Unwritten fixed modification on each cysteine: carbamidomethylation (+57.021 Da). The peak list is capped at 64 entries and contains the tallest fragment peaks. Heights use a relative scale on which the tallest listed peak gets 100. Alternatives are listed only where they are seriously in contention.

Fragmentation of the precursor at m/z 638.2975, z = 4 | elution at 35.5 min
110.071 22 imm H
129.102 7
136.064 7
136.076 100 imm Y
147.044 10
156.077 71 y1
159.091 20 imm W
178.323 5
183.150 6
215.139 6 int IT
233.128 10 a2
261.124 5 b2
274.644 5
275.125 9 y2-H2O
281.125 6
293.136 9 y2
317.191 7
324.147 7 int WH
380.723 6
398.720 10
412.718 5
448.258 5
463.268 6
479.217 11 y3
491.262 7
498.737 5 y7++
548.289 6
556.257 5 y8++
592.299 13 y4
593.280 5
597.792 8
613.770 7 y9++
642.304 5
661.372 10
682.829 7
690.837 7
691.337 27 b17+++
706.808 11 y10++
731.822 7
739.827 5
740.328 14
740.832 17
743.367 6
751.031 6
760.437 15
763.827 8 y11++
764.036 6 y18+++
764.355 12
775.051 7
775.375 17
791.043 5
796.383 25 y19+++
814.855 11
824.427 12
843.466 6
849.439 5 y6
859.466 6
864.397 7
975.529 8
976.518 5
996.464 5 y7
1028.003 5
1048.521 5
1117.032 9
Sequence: YPIEHGIITNWDDM[+15.9949]EKIWHH 0.90
PTMs: oxidation on M14 | Molecular formula: C117H164N30O33S | Theoretical neutral mass: 2549.1798 Da | Mass error: -7.4 ppm | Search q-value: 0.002 | Termini: one end was not made by the enzyme

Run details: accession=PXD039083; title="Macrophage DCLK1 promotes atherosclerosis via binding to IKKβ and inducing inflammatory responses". Sample from Homo sapiens. Recorded for this sample: strain: HEK293T; material: cell lysate immunoprecipitate; genotype: Flag-DCLK1 overexpression; extract: co-immunoprecipitation. The digestion used trypsin. MS/MS on Q Exactive Plus, fragmentation by HCD.